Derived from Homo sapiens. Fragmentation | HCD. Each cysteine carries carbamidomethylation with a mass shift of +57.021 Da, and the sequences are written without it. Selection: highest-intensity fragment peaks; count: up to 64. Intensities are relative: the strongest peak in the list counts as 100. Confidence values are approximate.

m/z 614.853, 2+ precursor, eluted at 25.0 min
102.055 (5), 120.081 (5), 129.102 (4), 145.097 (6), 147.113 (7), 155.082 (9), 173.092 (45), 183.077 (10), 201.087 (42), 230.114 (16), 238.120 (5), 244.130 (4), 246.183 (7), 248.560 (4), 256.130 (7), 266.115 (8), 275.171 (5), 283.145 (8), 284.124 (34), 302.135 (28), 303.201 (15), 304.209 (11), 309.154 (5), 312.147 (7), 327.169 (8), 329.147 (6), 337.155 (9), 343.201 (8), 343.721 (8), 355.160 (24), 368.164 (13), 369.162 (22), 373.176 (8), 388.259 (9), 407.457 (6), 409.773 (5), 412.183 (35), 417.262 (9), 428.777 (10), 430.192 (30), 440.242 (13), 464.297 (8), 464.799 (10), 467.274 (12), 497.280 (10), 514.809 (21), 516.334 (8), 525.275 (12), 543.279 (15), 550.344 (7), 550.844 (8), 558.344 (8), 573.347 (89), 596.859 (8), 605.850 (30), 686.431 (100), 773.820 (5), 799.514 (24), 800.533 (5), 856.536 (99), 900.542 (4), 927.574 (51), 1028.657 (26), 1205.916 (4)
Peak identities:
ion	m/z
y1	147.113
y3	417.262
y4	516.334
y5	573.347
y6	686.431
y6^2+	343.721
y7	799.514
y8	856.536
y8^2+	428.777
y9	927.574
y9^2+	464.297
y10^2+	514.809
y11^2+	550.344
b2	201.087
b3	302.135
b4	373.176
b5	430.192
b6	543.279
y1-18	129.102
b2-18	183.077
b3-18	284.124
b4-18	355.160
b5-18	412.183
b6-18	525.275
a1	102.055
a2	173.092
parent-18^2+	605.850
int. TAG	230.114
int. ATA	244.130
int. TAGI	343.201
y11^2+ isotope	550.844
Peptide call: EATAGIIGVNRK, probability 0.99
Theoretical neutral mass: 1227.6935 Da | Protein's organism: Homo sapiens | Order not fixed by the main ion series: N10-R11